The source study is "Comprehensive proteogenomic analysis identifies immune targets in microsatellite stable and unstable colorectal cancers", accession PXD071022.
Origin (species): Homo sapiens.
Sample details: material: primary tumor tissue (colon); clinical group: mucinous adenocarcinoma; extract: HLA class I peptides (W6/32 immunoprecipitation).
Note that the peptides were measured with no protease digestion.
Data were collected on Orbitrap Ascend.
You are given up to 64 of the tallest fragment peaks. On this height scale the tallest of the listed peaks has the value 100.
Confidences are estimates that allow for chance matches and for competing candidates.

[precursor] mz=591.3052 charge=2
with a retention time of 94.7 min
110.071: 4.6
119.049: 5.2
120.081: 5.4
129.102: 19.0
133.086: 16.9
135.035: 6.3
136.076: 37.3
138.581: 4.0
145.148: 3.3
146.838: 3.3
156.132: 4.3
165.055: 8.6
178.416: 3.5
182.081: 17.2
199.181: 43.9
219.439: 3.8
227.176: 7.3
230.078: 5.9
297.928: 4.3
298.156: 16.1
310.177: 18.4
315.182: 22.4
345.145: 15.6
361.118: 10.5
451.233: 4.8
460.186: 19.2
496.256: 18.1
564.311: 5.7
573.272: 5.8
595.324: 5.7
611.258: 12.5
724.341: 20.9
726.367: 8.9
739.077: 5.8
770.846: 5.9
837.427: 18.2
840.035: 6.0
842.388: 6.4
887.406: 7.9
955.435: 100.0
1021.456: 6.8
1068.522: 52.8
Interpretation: ILNDMVWKY - 99%
PTMs: none; Elemental formula: C56H84N12O14S; Precursor error: +0.7 ppm; Share of listed intensity explained: 61%; Bond coverage: 7 of 8; Taxon: Homo sapiens; Observed mass: 1180.596 Da; Stretches of unproven order: N3-D4
Annotated peaks:
110.071: 4.6 (?)
119.049: 5.2 (?)
120.081: 5.4 (?)
129.102: 19.0 (?)
133.086: 16.9 (?)
135.035: 6.3 (?)
136.076: 37.3 (imm(Y))
138.581: 4.0 (?)
145.148: 3.3 (?)
146.838: 3.3 (?)
156.132: 4.3 (?)
165.055: 8.6 (?)
178.416: 3.5 (?)
182.081: 17.2 (y1)
199.181: 43.9 (a2)
219.439: 3.8 (?)
227.176: 7.3 (b2)
230.078: 5.9 (internal ND)
297.928: 4.3 (?)
298.156: 16.1 (?)
310.177: 18.4 (y2)
315.182: 22.4 (internal WK)
345.145: 15.6 (?)
361.118: 10.5 (internal NDM)
451.233: 4.8 (?)
460.186: 19.2 (internal NDMV)
496.256: 18.1 (y3)
564.311: 5.7 (?)
573.272: 5.8 (?)
595.324: 5.7 (y4)
611.258: 12.5 (?)
724.341: 20.9 (?)
726.367: 8.9 (y5)
739.077: 5.8 (?)
770.846: 5.9 (?)
837.427: 18.2 (?)
840.035: 6.0 (?)
842.388: 6.4 (?)
887.406: 7.9 (?)
955.435: 100.0 (y7)
1021.456: 6.8 (?)
1068.522: 52.8 (y8)